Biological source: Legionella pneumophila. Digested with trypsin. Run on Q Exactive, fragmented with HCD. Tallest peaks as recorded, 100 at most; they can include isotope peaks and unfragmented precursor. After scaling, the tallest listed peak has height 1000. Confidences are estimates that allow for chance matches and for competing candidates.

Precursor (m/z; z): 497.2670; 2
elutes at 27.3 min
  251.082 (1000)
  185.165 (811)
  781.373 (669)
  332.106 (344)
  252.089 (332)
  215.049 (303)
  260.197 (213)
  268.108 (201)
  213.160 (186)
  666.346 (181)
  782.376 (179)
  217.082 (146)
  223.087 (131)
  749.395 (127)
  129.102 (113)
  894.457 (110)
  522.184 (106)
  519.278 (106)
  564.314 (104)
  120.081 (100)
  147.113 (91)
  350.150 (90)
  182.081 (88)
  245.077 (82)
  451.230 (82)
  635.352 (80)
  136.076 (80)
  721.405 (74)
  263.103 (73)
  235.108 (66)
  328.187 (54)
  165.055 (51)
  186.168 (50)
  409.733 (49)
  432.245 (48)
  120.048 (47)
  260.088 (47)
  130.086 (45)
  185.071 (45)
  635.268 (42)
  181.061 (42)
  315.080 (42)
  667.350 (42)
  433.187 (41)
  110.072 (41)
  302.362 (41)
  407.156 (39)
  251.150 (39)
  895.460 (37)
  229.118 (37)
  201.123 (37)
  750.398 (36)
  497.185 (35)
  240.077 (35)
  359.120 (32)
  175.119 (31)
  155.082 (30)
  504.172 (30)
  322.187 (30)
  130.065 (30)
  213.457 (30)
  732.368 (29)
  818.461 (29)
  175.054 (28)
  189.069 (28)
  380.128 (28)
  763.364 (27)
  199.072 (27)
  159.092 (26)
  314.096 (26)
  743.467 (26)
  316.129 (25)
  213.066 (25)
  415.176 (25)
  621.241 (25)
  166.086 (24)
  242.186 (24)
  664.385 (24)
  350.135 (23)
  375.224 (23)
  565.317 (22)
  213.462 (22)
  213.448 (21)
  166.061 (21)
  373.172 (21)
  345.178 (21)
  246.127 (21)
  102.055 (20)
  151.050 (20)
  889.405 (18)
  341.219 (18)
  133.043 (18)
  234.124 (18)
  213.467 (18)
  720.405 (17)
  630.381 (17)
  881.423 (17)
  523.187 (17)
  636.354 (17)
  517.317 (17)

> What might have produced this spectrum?
VIDFSGDIK (confidence 0.99)

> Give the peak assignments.
147.113: y1 +K, 260.197: y2 +I, 375.224: y3 +D, 432.245: y4 +G, 519.278: y5 +S, 666.346: y6 +F, 781.373: y7 +D, 894.457: y8 +I, 213.160: b2 +VI, 328.187: b3 +D, 129.102: y1-H2O, 130.086: y1-NH3, 242.186: y2-H2O, 763.364: y7-H2O, 185.165: a2, 260.088: internal SGD, 350.135: internal DFS, 373.172: internal SGDI, 407.156: internal DFSG, 120.081: immonium F, 186.168: a2 iso1, 667.350: y6 iso1, 782.376: y7 iso1, 895.460: y8 iso1